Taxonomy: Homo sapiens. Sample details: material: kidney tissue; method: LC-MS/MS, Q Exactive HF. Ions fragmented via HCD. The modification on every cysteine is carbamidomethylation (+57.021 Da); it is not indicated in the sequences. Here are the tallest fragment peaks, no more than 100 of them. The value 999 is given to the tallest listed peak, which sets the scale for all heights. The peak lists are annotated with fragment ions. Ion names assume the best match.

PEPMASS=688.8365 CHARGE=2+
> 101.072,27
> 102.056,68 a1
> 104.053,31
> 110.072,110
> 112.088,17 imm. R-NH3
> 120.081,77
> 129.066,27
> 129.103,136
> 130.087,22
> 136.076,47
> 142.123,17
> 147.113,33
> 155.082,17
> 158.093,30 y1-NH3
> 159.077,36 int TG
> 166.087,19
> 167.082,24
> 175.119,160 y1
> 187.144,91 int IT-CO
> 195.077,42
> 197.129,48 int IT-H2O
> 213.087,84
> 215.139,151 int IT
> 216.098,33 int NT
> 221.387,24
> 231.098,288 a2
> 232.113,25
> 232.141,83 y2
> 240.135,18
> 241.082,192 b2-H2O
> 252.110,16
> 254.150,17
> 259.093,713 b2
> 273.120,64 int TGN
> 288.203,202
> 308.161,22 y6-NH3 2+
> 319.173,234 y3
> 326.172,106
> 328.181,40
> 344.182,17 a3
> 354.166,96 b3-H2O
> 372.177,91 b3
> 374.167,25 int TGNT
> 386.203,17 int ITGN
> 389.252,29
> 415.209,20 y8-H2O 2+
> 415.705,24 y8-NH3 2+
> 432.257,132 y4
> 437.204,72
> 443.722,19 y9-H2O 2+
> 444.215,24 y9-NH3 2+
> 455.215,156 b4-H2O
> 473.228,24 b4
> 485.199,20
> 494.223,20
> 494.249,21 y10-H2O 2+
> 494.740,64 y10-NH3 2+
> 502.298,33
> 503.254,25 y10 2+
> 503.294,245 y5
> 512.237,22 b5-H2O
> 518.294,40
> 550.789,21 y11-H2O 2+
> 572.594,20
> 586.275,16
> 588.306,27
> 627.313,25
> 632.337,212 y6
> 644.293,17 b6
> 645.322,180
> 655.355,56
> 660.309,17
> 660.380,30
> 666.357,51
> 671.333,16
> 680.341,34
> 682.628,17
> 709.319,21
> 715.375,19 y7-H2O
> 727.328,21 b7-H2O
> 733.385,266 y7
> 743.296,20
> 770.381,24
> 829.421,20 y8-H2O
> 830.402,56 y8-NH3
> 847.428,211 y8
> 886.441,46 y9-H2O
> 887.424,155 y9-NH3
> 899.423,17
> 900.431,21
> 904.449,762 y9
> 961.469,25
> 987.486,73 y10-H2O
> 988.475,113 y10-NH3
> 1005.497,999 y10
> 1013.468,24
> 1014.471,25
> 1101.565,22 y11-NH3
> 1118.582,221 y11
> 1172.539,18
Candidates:
1) EEITGNTEALSGR, probability 99%
Modified residues: none | Theoretical neutral mass: 1375.6579 Da | Matched intensity: 76% | Protein: Alpha-parvin (PARVA, Q9NVD7) | Protein's organism: Homo sapiens | Measured neutral mass: 1375.658 Da
Probably mixed in: MTNHCVFSANEDHETIR (3+), giving y2 288.20, y3 389.25, y4 518.29, y5 655.36, b6 743.30, y6 770.38, y7 899.42, y8 1013.47